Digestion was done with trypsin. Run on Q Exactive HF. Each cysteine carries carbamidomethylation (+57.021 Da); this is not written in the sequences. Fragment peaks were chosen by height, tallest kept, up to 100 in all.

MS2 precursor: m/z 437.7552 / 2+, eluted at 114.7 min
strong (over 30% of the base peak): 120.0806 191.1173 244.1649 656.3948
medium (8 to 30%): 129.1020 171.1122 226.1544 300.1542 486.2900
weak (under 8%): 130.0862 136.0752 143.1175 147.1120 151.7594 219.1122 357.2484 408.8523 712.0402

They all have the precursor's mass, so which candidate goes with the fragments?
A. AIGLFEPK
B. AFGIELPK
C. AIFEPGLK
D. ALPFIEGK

AFGIELPK, choice B.

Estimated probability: 99%
Matched peaks:
147.1120: y1
244.1649: y2
357.2484: y3
486.2900: y4
656.3948: y6
219.1122: b2
129.1020: y1-H2O
130.0862: y1-NH3
226.1544: y2-H2O
191.1173: a2
143.1175: int(GI-CO)
171.1122: int(GI)
300.1542: int(GIE)
120.0806: imm F